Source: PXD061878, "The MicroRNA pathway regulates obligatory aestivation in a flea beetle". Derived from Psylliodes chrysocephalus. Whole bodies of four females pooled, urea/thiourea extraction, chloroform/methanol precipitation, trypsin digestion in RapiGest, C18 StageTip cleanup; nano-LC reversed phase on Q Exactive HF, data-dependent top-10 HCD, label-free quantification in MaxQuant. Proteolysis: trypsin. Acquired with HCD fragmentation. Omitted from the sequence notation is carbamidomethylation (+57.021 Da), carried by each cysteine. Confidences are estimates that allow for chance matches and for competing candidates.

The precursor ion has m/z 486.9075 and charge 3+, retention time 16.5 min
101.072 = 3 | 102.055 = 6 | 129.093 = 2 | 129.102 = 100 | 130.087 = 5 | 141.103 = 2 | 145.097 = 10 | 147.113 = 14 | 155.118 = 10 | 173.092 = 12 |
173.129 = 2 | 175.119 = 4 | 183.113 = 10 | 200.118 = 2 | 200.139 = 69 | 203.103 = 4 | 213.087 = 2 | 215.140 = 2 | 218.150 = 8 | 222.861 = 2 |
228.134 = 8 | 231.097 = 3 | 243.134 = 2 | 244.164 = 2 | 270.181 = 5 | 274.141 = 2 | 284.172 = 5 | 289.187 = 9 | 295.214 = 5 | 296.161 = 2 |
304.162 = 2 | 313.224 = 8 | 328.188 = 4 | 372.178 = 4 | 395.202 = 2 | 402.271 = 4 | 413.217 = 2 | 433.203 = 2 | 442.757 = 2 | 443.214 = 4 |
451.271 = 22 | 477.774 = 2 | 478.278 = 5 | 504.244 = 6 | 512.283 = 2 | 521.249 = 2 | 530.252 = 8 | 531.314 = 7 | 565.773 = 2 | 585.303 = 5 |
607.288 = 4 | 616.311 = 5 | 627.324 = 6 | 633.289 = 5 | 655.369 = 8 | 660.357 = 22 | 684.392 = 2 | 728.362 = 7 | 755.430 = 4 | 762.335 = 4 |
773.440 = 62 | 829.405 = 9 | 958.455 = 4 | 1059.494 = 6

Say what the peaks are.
{"147.113": "y1", "284.172": "y2", "413.217": "y3", "512.283": "y4", "728.362": "y6", "829.405": "y7", "958.455": "y8", "1059.494": "y9", "530.252": "y9^2", "565.773": "y10^2", "228.134": "b2", "129.102": "y1-H2O", "130.087": "y1-NH3", "395.202": "y3-H2O", "521.249": "y9-H2O^2", "607.288": "y11-H2O^2", "200.139": "a2", "274.141": "internal TAT", "102.055": "imm. E"}

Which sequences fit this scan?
{"NITATETTDVEHK": "99%"}
Looks chimeric with: AKLEEIAAK, 2+, precursor 486.79. Ions: y2 218.150, y3 289.187, b3 313.224, y4 402.271, y5 531.314, y6 660.357, b6 684.392, b7 755.430, y7 773.440